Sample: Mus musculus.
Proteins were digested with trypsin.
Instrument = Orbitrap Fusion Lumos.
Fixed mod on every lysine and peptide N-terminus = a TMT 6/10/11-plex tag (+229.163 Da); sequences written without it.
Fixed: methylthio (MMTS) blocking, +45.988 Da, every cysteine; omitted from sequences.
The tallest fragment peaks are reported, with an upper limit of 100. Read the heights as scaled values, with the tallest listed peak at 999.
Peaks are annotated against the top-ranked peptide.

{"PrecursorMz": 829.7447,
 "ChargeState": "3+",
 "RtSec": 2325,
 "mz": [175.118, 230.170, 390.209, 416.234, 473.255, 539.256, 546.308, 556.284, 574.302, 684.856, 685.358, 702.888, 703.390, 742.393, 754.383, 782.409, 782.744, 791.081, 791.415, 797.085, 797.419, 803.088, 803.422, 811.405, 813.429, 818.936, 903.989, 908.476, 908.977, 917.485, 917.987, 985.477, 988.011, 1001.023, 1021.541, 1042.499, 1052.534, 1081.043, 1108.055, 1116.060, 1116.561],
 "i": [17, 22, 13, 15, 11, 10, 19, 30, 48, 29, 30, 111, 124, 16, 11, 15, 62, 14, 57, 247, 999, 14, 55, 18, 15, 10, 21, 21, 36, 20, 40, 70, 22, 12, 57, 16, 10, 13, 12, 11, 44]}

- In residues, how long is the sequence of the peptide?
  The peptide has 23 residues.

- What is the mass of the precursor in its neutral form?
  Mass (neutral) 2486.212 Da, computed as (m/z − 1.00728) × 3.

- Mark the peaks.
  175.118 (y1), 230.170 (intact tag), 390.209 (y3), 416.234 (b2), 473.255 (b3), 546.308 (a4), 574.302 (b4), 684.856 (b13++), 685.358 (b13++ isotope), 702.888 (y14-H3PO4++), 703.390 (y14-H3PO4++ isotope), 742.393 (b6), 754.383 (y7-H3PO4), 797.085 (precursor-H3PO4+++), 811.405 (y8-H3PO4), 813.429 (b7), 908.476 (b18-H2O++), 908.977 (b18-NH3++), 917.485 (b18++), 917.987 (b18++ isotope), 985.477 (b9), 1021.541 (y10-H3PO4), 1042.499 (b10)

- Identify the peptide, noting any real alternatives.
  GEGTPAAGDGLGRPLGPTPS[+79.9663]QSR (fairly high, 85%); or GEGTPAAGDGLGRPLGPTPSQS[+79.9663]R (very low, 10%)

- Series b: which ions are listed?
  b2, b3, b4, b6, b7, b9, b10, b13 and b18.

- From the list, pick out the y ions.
  y1 and y3.

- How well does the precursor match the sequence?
  +0.2 ppm, based on a calculated m/z of 829.7445.

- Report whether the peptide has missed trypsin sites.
  None were missed.